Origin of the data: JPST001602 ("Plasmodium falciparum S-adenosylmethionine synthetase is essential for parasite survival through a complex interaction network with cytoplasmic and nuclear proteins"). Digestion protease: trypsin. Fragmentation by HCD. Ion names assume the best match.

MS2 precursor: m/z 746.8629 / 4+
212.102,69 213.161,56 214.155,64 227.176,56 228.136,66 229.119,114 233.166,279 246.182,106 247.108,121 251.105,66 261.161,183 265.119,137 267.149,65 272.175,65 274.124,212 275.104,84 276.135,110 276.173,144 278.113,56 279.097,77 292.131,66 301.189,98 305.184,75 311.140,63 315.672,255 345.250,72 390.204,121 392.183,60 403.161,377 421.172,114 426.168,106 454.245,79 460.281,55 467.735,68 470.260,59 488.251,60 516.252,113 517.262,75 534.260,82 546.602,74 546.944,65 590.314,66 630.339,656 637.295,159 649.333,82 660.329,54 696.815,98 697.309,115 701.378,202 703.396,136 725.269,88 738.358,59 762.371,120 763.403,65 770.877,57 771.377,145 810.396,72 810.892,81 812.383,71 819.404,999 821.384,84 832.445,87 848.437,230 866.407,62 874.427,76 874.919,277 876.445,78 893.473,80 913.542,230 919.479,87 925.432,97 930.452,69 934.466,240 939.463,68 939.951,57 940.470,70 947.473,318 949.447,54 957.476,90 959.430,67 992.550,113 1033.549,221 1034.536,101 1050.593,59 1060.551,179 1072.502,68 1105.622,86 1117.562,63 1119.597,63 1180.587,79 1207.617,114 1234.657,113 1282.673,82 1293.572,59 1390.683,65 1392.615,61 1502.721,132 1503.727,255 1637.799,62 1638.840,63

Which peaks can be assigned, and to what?
y2 (246.18), a2 (265.12), b2-H2O (275.10), y8^3 (305.18), y3 (345.25), internal-IDY (392.18), b3-H2O (403.16), b3 (421.17), internal-DYF (426.17), y4 (460.28), internal-QIID (470.26), b4-H2O (516.25), b4 (534.26), y14^3 (546.60), y11^2 (649.33), y6 (703.40), internal-PNEC[Carbamidomethyl]SH (725.27), b6 (762.37), y13^2 (770.88), y14-H2O^2 (810.40), y14-NH3^2 (810.89), y14^2 (819.40), y15-H2O^2 (874.43), y15-NH3^2 (874.92), y8 (913.54), b7 (925.43), y9 (1050.59), b8 (1072.50), y14 (1637.80)

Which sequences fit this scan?
EYQIIDYFFQPNEC[Carbamidomethyl]SHPLKDDVVK - firm
Probably mixed in: VAEEHAPSIVFIDEIDAVGTK, charge 3, m/z 747.39; its peaks: y6 (590.31), b6 (637.30), b8 (821.38), y8 (832.45), b9 (934.47), y9 (947.47), y10 (1060.55), y11 (1207.62)